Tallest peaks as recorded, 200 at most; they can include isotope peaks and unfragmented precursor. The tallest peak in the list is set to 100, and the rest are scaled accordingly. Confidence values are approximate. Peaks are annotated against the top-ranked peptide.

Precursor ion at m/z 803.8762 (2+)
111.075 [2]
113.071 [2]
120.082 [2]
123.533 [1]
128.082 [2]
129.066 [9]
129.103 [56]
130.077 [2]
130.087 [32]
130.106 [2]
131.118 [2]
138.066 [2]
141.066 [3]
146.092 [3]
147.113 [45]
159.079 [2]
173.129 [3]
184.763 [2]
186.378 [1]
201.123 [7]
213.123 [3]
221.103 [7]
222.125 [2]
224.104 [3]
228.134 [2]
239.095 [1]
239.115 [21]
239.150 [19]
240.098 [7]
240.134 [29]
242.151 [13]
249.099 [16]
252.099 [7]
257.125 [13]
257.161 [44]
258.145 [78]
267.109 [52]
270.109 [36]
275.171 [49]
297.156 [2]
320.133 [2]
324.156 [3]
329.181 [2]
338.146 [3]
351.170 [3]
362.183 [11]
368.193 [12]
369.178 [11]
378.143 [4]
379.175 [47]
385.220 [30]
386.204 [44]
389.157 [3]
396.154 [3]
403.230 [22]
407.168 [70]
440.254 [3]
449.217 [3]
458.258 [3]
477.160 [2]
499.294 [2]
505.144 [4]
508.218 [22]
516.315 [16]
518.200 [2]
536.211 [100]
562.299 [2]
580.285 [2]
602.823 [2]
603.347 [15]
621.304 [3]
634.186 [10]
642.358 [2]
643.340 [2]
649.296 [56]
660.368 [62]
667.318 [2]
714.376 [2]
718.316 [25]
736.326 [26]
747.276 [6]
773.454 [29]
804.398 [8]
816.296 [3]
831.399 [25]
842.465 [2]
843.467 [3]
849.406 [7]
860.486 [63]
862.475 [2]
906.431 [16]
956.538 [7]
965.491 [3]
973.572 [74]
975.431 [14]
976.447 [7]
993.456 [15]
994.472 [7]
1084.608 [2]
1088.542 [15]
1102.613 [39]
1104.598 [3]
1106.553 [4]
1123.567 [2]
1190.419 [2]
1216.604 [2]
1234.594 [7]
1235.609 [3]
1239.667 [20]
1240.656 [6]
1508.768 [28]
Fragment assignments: 147.113 y1, 275.171 y2, 403.230 y3, 516.315 y4, 603.347 y5, 660.368 y6, 773.454 y7, 860.486 y8, 973.572 y9, 1102.613 y10, 1239.667 y11, 505.144 b4, 634.186 b5, 747.276 b6, 129.103 y1-H2O, 130.087 y1-NH3, 257.161 y2-H2O, 258.145 y2-NH3, 385.220 y3-H2O, 386.204 y3-NH3, 642.358 y6-H2O, 643.340 y6-NH3, 956.538 y9-NH3, 1084.608 y10-H2O, 141.066 b2-H3PO4, 270.109 b3-H3PO4, 407.168 b4-H3PO4, 536.211 b5-H3PO4, 649.296 b6-H3PO4, 736.326 b7-H3PO4, 816.296 b7-H2O, 849.406 b8-H3PO4, 906.431 b9-H3PO4, 993.456 b10-H3PO4, 1106.553 b11-H3PO4, 173.129 internal-LS-CO, 201.123 internal-LS, 239.115 internal-EH-CO, 242.151 internal-LQ, 249.099 internal-EH-H2O, 257.125 internal-QQ, 267.109 internal-EH, 320.133 internal-AEH-H2O, 329.181 internal-SLQ, 338.146 internal-AEH, 378.143 internal-EHE-H2O, 396.154 internal-EHE, 130.106 y1-H2O 13C
Ranking: {"S[Phospho]AEHELSLGSLQQK": 0.90}
Mods: phosphorylation on S1
Chemical formula: C64H108N19O27P
Calculated mass: 1605.7400 Da
Precursor error: -1.3 ppm
Matched intensity: 75%
Protein: PRO11 (pro11, A0A8S8ZGG8)
Species: Sordaria macrospora
Measured neutral mass: 1605.738 Da
Order taken from the database: S1-E3

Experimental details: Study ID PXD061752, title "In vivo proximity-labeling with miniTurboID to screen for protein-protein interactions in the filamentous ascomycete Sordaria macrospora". Species: Sordaria macrospora. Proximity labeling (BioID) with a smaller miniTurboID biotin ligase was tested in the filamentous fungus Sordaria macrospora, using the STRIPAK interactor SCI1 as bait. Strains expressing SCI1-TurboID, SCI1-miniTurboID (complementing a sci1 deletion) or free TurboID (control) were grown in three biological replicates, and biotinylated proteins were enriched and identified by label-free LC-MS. Sample details: material: mycelium, biotin affinity-enriched proteins; medium: Biomalt maize medium. Proteins were subjected to digestion with trypsin. Measured on Q Exactive HF. Charge deconvolution was applied to those fragments whose charge was readable.